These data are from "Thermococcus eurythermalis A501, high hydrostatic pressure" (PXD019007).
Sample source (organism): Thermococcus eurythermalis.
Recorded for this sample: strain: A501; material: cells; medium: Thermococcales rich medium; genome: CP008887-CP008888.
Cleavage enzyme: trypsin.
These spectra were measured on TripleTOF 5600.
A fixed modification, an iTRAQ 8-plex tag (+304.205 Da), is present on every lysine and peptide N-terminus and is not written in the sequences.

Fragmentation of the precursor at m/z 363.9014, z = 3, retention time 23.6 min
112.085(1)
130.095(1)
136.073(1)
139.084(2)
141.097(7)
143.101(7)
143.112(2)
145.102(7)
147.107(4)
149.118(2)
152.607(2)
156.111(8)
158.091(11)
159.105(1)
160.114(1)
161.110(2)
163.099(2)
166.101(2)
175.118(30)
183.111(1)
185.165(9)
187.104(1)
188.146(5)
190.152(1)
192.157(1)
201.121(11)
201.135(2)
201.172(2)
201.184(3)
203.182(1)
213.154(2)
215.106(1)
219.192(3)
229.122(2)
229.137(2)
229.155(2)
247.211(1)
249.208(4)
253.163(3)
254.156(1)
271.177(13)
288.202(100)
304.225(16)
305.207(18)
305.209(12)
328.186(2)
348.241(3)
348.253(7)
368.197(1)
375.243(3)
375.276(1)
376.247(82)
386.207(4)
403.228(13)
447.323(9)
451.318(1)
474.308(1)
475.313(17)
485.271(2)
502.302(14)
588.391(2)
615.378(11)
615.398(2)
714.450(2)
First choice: AVIVDLR
Probability correct: 99%
Next best: n/a
Elemental formula: C42[13C]7H88N13[15N]O13
Calculated monoisotopic mass: 1088.6860 Da
Cleavages seen: 6 of 6
Protein match: Prokaryotic stomatin (TEU_10960, A0A097QWE9)
Protein's organism: Thermococcus eurythermalis
Precursor neutral mass: 1088.682 Da
Order taken from the database: none
Identified fragments:
112.085  immonium R-NH3
158.091  y1-NH3
175.118  y1
271.177  y2-NH3
288.202  y2
305.209  whole tag
328.186  int IVD
348.253  a1
376.247  b1
386.207  y3-NH3
403.228  y3
447.323  a2
475.313  b2
485.271  y4-NH3
502.302  y4
588.391  b3
615.378  y5
714.450  y6